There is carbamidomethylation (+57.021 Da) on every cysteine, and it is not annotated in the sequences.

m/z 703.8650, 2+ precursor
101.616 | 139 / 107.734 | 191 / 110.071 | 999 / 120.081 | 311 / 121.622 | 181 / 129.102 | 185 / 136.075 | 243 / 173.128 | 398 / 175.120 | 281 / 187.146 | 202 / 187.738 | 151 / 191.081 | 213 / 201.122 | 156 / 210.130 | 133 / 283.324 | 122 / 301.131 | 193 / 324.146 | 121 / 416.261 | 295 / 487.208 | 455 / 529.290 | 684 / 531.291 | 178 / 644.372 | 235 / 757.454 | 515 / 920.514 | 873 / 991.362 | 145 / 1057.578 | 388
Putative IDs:
  YWHYLLDQIR: 99%
Modifications: none
Molecular formula: C68H95N17O16
Precursor mass error: +0.8 ppm
Cleavages seen: 7 of 9
Protein match: Alcohol dehydrogenase-like N-terminal domain-containing protein (ASPBRDRAFT_45633, A0A1L9UCB3)
Residues: 382-391
Taxon: Aspergillus brasiliensis
Observed mass: 1405.715 Da
Labelled peaks: y(1) +R = 175.120; y(3) +QI = 416.261; y(4) +D = 531.291; y(5) +L = 644.372; y(6) +L = 757.454; y(7) +Y = 920.514; y(8) +H = 1057.578; y(8)^2 = 529.290; b(3) +YWH = 487.208; internal HY = 301.131; internal WH = 324.146; H immonium = 110.071; Y immonium = 136.075

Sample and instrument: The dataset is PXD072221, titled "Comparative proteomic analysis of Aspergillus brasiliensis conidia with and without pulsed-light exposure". Source species: Aspergillus brasiliensis CBS 101740. Conditions of this sample: strain: CBS 101740; material: conidia; treatment: pulsed light; dose: 1.24 J/cm2. The enzyme used for digestion was trypsin. Spectra were acquired on Q Exactive HF.